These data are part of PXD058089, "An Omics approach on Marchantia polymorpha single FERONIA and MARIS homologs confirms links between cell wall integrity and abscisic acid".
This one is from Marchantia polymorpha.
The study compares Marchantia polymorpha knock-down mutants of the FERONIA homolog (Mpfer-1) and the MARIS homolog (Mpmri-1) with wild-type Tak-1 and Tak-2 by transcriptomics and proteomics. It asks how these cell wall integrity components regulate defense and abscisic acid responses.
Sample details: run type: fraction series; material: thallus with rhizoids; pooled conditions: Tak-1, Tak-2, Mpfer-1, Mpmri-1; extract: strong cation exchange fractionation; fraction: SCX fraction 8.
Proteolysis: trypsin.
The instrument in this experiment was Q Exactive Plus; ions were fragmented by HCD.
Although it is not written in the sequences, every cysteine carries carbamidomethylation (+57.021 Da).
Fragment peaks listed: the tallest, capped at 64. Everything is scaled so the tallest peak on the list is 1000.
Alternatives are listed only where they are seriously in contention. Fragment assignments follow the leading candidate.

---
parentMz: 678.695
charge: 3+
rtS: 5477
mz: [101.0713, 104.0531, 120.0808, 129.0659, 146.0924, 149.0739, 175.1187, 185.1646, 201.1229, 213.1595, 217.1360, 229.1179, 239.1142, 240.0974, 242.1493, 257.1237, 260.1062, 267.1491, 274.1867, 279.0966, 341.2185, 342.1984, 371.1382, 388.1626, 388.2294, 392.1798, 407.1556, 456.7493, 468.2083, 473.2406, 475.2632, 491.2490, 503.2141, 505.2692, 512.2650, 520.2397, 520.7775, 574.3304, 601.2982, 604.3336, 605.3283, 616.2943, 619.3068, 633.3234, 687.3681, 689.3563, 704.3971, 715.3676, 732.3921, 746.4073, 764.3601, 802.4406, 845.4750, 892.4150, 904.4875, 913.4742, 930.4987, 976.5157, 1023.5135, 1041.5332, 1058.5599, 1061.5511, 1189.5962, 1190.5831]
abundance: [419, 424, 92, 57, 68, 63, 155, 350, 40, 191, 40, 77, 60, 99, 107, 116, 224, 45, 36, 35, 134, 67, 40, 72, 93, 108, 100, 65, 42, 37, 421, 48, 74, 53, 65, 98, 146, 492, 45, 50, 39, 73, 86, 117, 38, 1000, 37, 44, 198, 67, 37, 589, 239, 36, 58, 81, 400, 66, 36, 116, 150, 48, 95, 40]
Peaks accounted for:
- 101.0713: imm. Q
- 104.0531: imm. M
- 175.1187: y(1)+
- 185.1646: a(2)+
- 201.1229: internal DL-CO
- 213.1595: b(2)+
- 229.1179: internal DL
- 242.1493: internal LQ
- 257.1237: internal QQ
- 260.1062: internal MQ
- 274.1867: y(2)+
- 279.0966: internal YD
- 341.2185: b(3)+
- 388.1626: internal MQQ
- 388.2294: y(3)+
- 392.1798: internal YDL
- 407.1556: internal QYD
- 456.7493: y(8)-H2O++
- 473.2406: internal DLLM
- 475.2632: y(4)+
- 520.2397: internal LQYD
- 520.7775: y(9)-H2O++
- 574.3304: y(5)+
- 601.2982: b(5)-H2O+
- 619.3068: b(5)+
- 689.3563: y(6)+
- 704.3971: a(6)+
- 715.3676: b(6)-NH3+
- 732.3921: b(6)+
- 802.4406: y(7)+
- 845.4750: b(7)+
- 913.4742: y(8)-NH3+
- 930.4987: y(8)+
- 976.5157: b(8)+
- 1041.5332: y(9)-NH3+
- 1058.5599: y(9)+
- 1189.5962: y(10)+
Leading candidate: VLQYDLLMQQLDVSNVR (0.99)
Chemical formula: C89H148N24O28S | Bond coverage: 14 of 16 | Observed mass: 2033.063 Da | Order taken from the database: V1-L2, Y4-D5